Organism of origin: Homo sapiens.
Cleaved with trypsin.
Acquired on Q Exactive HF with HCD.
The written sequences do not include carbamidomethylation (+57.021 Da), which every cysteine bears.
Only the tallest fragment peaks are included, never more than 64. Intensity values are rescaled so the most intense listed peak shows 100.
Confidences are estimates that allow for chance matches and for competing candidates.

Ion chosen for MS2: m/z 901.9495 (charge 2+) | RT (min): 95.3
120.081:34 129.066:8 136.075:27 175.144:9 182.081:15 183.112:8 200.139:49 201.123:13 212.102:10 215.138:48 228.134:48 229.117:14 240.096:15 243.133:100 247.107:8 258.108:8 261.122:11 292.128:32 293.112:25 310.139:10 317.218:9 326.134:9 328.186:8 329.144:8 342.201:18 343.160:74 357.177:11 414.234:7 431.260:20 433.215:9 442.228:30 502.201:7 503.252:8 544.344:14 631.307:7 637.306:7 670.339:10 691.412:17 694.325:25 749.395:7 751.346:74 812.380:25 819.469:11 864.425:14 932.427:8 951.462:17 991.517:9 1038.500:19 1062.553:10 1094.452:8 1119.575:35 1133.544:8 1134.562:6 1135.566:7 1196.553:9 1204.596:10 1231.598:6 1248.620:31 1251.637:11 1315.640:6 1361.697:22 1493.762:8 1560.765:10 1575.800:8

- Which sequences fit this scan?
  IEVEQALAHPYLEQY (very high)

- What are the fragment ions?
  182.081 -> y1, 310.139 -> y2, 812.380 -> y6, 1204.596 -> y10, 1560.765 -> y13, 243.133 -> b2, 342.201 -> b3, 670.339 -> b6, 991.517 -> b9, 1251.637 -> b11, 1493.762 -> b13, 292.128 -> y2-H2O, 293.112 -> y2-NH3, 1315.640 -> y11-NH3, 215.138 -> a2, 329.144 -> internal-EQA, 357.177 -> internal-VEQ, 442.228 -> internal-EQAL, 503.252 -> internal-PYLE, 631.307 -> internal-PYLEQ, 136.075 -> immonium Y

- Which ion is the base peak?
  The ion b2 gives the peak at m/z 243.133; it corresponds to the first 2 residues (IE), charge 1+.

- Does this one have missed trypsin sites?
  No site was missed.

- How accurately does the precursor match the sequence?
  Error in ppm: -2.3 (calculated m/z 901.9516).